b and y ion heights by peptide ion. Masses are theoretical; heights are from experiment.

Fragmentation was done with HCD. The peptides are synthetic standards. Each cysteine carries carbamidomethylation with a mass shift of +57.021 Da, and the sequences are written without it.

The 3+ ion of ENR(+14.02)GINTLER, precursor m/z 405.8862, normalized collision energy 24
- 175.1190|23.0% = y1
- 209.1264|5.0% = y3 2+
- 236.1192|3.0% = b4 2+
- 259.6503|9.0% = y4 2+
- 292.6612|3.0% = b5 2+
- 304.1616|100.0% = y2
- 316.6718|4.0% = y5 2+
- 349.6826|4.0% = b6 2+
- 400.2065|17.0% = b7 2+
- 414.2096|3.0% = b3
- 417.2456|99.0% = y3
- 471.2310|30.0% = b4
- 486.7829|12.0% = y8 2+
- 518.2933|88.0% = y4
- 543.8044|16.0% = y9 2+
- 584.3151|42.0% = b5
- 632.3362|89.0% = y5
- 698.3580|20.0% = b6
- 799.4057|9.0% = b7

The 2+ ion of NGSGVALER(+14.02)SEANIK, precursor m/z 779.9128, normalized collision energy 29
- 147.1128|88.0% = y1
- 172.0717|13.0% = b2
- 260.1969|59.0% = y2
- 316.1252|23.0% = b4
- 374.2398|23.0% = y3
- 415.1936|17.0% = b5
- 445.2769|66.0% = y4
- 557.7780|20.0% = b11 2+
- 572.8196|18.0% = y10 2+
- 593.2966|42.0% = b12 2+
- 650.3180|93.0% = b13 2+
- 694.3806|43.0% = y13 2+
- 706.8600|24.0% = b14 2+
- 722.8914|22.0% = y14 2+
- 898.4741|12.0% = b9
- 1073.5950|44.0% = y9
- 1114.5487|71.0% = b11
- 1144.6321|100.0% = y10
- 1185.5858|51.0% = b12
- 1299.6288|96.0% = b13
- 1412.7129|55.0% = b14

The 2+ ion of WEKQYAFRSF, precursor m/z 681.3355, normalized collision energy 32
- 166.0863|3.0% = y1
- 253.1183|2.0% = y2
- 316.1292|16.0% = b2
- 409.2194|10.0% = y3
- 444.2242|5.0% = b3
- 523.7745|37.0% = y8 2+
- 556.2878|16.0% = y4
- 572.2827|14.0% = b4
- 588.2958|4.0% = y9 2+
- 598.7960|2.0% = b9 2+
- 627.3250|43.0% = y5
- 735.3461|2.0% = b5
- 790.3882|100.0% = y6
- 806.3832|2.0% = b6
- 918.4468|98.0% = y7
- 1046.5417|49.0% = y8
- 1175.5844|15.0% = y9

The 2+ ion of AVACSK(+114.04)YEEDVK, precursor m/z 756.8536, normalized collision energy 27
- 147.1128|18.0% = y1
- 171.1128|29.0% = b2
- 242.1499|15.0% = b3
- 246.1812|32.0% = y2
- 361.2082|10.0% = y3
- 402.1806|10.0% = b4
- 490.2508|12.0% = y4
- 636.2823|51.0% = y9 2+
- 671.8008|100.0% = y10 2+
- 721.3350|8.0% = y11 2+
- 782.3567|31.0% = y6
- 1024.4945|19.0% = y7
- 1111.5266|50.0% = y8
- 1267.5260|9.0% = b10
- 1271.5573|28.0% = y9
- 1342.5944|47.0% = y10

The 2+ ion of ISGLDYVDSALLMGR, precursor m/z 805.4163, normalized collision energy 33
- 175.1190|6.0% = y1
- 201.1234|17.0% = b2
- 232.1404|15.0% = y2
- 258.1448|29.0% = b3
- 363.1809|19.0% = y3
- 371.2289|4.0% = b4
- 476.2650|19.0% = y4
- 486.2558|11.0% = b5
- 589.3490|14.0% = y5
- 649.3192|5.0% = b6
- 660.3862|14.0% = y6
- 747.4182|53.0% = y7
- 862.4451|100.0% = y8
- 961.5135|74.0% = y9
- 1021.4836|1.0% = b10
- 1124.5769|53.0% = y10
- 1239.6038|63.0% = y11
- 1352.6879|4.0% = y12
- 1409.7094|13.0% = y13
- 1496.7413|10.0% = y14

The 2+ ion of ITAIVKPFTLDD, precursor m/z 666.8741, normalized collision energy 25
- 134.0448|12.0% = y1
- 215.1390|80.0% = b2
- 249.0717|66.0% = y2
- 286.1761|32.0% = b3
- 362.1558|14.0% = y3
- 399.2602|35.0% = b4
- 463.2035|4.0% = y4
- 498.3286|20.0% = b5
- 524.2897|5.0% = y9 2+
- 600.3553|11.0% = b11 2+
- 610.3321|4.0% = y11 2+
- 707.3246|40.0% = y6
- 835.4196|50.0% = y7
- 870.5447|20.0% = b8
- 934.4880|100.0% = y8
- 971.5924|31.0% = b9
- 1047.5721|40.0% = y9
- 1084.6765|27.0% = b10
- 1118.6093|96.0% = y10
- 1219.6569|12.0% = y11

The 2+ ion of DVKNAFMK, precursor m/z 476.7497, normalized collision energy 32
- 147.1128|100.0% = y1
- 215.1026|13.0% = b2
- 278.1533|42.0% = y2
- 343.1976|3.0% = b3
- 369.7020|60.0% = y6 2+
- 419.2362|57.0% = y7 2+
- 425.2217|22.0% = y3
- 457.2405|7.0% = b4
- 496.2588|23.0% = y4
- 528.2776|19.0% = b5
- 610.3018|90.0% = y5
- 675.3461|13.0% = b6
- 738.3967|91.0% = y6
- 806.3865|3.0% = b7
- 837.4651|2.0% = y7

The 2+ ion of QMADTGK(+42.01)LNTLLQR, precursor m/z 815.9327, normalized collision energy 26
- 175.1190|20.0% = y1
- 260.1064|32.0% = b2
- 303.1775|33.0% = y2
- 331.1435|19.0% = b3
- 416.2616|44.0% = y3
- 446.1704|9.0% = b4
- 514.3166|4.0% = y8 2+
- 529.3456|20.0% = y4
- 547.2181|9.0% = b5
- 593.3511|12.0% = y10 2+
- 604.2396|15.0% = b6
- 630.3933|29.0% = y5
- 650.8646|2.0% = y11 2+
- 686.3832|8.0% = y12 2+
- 744.4363|85.0% = y6
- 751.9034|4.0% = y13 2+
- 774.3451|9.0% = b7
- 857.5203|100.0% = y7
- 887.4291|7.0% = b8
- 1027.6259|24.0% = y8
- 1084.6473|83.0% = y9
- 1185.6949|53.0% = y10
- 1215.6038|3.0% = b11
- 1300.7219|47.0% = y11
- 1371.7590|71.0% = y12
- 1502.7996|3.0% = y13